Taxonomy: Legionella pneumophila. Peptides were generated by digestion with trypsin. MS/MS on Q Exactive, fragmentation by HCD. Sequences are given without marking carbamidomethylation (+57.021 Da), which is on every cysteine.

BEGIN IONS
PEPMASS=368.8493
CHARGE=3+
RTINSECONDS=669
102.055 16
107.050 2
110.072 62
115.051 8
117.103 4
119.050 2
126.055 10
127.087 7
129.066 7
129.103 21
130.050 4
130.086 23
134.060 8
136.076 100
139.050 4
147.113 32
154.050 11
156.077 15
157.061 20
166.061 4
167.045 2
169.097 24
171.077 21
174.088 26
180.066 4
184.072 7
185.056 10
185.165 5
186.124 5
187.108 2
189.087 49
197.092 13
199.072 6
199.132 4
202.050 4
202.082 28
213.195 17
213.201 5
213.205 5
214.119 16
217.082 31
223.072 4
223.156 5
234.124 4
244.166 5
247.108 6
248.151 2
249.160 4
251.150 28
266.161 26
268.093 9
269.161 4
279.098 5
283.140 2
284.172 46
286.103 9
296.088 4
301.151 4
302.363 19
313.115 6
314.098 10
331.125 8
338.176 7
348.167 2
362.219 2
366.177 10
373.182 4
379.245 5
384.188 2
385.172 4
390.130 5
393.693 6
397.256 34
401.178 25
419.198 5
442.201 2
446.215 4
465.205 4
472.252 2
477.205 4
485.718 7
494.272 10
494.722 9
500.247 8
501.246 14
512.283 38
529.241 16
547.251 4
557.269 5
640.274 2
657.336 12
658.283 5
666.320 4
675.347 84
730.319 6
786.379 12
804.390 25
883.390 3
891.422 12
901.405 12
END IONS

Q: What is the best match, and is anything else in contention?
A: VNSEYDLHK
Estimated confidence: 0.99

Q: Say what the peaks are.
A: 102.055 imm E, 110.072 imm H, 129.103 y1-H2O+, 130.086 y1-NH3+, 136.076 imm Y, 147.113 y1+, 174.088 NS-CO internal, 184.072 NS-H2O internal, 186.124 a2+, 189.087 SE-CO internal, 197.092 b2-NH3+, 199.072 SE-H2O internal, 199.132 y3++, 202.082 NS internal, 214.119 b2+, 217.082 SE internal, 223.156 LH-CO internal, 251.150 LH internal, 266.161 y2-H2O+, 279.098 YD internal, 283.140 b3-H2O+, 284.172 y2+, 301.151 b3+, 313.115 NSE-H2O internal, 331.125 NSE internal, 338.176 y5++, 366.177 DLH internal, 379.245 y3-H2O+, 393.693 y6-H2O++, 397.256 y3+, 446.215 y7++, 494.272 y4-H2O+, 494.722 y8-NH3++, 512.283 y4+, 529.241 YDLH internal, 657.336 y5-H2O+, 675.347 y5+, 786.379 y6-H2O+, 804.390 y6+, 891.422 y7+

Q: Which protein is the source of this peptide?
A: DUF945 domain-containing protein (JBJ86_08235, A0AAN5T1A0), residues 223 to 231.

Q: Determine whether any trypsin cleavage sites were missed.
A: No, none.

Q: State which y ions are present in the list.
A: y1, y2, y3, y4, y5, y6 and y7.